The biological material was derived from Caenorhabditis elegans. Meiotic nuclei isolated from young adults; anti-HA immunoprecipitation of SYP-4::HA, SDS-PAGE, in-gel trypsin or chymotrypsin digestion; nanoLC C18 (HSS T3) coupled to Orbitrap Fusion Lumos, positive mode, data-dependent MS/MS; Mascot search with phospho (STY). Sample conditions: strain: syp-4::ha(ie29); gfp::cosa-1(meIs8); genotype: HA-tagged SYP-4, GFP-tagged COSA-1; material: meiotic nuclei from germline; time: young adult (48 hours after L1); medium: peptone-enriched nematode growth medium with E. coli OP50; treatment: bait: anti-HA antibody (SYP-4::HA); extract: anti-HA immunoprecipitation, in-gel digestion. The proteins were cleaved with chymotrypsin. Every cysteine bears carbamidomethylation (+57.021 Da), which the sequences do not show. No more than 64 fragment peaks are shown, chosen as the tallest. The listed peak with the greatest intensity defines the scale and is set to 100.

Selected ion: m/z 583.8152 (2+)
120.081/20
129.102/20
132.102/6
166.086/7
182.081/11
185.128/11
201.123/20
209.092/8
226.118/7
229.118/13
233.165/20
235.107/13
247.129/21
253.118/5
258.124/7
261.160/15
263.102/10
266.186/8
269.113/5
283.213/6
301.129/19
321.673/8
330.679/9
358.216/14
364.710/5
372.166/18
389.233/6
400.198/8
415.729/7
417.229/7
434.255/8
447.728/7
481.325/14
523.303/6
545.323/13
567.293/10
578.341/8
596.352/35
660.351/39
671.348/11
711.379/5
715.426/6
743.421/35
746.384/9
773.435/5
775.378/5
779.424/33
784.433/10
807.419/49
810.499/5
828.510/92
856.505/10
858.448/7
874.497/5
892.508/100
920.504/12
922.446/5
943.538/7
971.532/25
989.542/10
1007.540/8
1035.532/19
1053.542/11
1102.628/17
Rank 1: RM(ox)LKDFIDL
Assignment confidence: 99%
PTMs: oxidation on M2 | Elemental formula: C52H87N13O15S | Calculated mass: 1165.6165 Da | Precursor mass error: -0.6 ppm | Explained intensity: 50% | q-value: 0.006 | Source protein: Enoyl-[acyl-carrier-protein] reductase, mitochondrial (W09H1.5, O45903) | Residues: 148-156 | Species: Caenorhabditis elegans | Residues whose order the peaks leave open: R1-L3
Ions assigned:
120.081/20 "imm F"
129.102/20 "?"
132.102/6 "y1"
166.086/7 "?"
182.081/11 "?"
185.128/11 "?"
201.123/20 "?"
209.092/8 "?"
226.118/7 "?"
229.118/13 "y2-18"
233.165/20 "?"
235.107/13 "?"
247.129/21 "y2"
253.118/5 "?"
258.124/7 "?"
261.160/15 "?"
263.102/10 "?"
266.186/8 "?"
269.113/5 "?"
283.213/6 "?"
301.129/19 "?"
321.673/8 "b5-18^2+"
330.679/9 "b5^2+"
358.216/14 "?"
364.710/5 "?"
372.166/18 "?"
389.233/6 "a3"
400.198/8 "b3-17"
415.729/7 "?"
417.229/7 "b3"
434.255/8 "?"
447.728/7 "?"
481.325/14 "b4-64"
523.303/6 "?"
545.323/13 "b4"
567.293/10 "?"
578.341/8 "?"
596.352/35 "b5-64"
660.351/39 "b5"
671.348/11 "?"
711.379/5 "?"
715.426/6 "?"
743.421/35 "b6-64"
746.384/9 "?"
773.435/5 "?"
775.378/5 "?"
779.424/33 "a6"
784.433/10 "?"
807.419/49 "b6"
810.499/5 "?"
828.510/92 "?"
856.505/10 "b7-64"
858.448/7 "?"
874.497/5 "?"
892.508/100 "a7"
920.504/12 "b7"
922.446/5 "?"
943.538/7 "?"
971.532/25 "b8-64"
989.542/10 "?"
1007.540/8 "a8"
1035.532/19 "b8"
1053.542/11 "?"
1102.628/17 "?"